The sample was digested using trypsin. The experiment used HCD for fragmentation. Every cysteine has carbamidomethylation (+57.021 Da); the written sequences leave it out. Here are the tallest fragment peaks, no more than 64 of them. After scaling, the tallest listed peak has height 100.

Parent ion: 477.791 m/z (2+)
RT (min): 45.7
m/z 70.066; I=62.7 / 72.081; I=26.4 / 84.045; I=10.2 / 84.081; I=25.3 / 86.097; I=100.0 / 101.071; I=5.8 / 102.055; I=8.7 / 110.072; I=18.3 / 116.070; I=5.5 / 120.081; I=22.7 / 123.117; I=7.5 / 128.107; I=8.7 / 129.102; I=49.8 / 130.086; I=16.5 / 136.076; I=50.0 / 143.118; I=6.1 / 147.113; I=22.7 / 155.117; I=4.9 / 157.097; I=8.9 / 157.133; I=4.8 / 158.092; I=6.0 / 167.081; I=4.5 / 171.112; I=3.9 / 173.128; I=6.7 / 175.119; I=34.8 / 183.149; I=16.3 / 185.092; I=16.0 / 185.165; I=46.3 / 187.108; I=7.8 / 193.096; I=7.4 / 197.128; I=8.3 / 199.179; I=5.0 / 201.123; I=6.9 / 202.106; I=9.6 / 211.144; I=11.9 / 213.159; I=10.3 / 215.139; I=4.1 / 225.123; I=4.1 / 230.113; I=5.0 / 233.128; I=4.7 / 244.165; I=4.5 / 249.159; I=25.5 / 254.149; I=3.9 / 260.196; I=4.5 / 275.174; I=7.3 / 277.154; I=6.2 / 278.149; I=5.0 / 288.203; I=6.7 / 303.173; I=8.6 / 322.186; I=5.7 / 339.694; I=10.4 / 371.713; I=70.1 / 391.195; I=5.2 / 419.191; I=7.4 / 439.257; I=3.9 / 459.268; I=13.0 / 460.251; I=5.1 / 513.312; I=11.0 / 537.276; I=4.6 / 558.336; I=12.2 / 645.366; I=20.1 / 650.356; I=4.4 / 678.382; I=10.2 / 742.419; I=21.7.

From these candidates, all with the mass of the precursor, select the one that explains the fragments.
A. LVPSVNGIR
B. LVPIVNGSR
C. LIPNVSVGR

The answer is LVPSVNGIR, option A. Matches (b and y ions) = 8 for A, 5 for B and 1 for C.

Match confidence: 0.99
Peak identities:
mz,ion
175.119,y1
288.203,y2
459.268,y4
558.336,y5
645.366,y6
742.419,y7
371.713,y7(2+)
213.159,b2
158.092,y1-17
650.356,b7-17
185.165,a2
143.118,GI-28 internal
157.097,PS-28 internal
167.081,PS-18 internal
171.112,GI internal
185.092,PS internal
187.108,SV internal
197.128,VP internal
70.066,Imm-P
72.081,Imm-V
86.097,Imm-L/I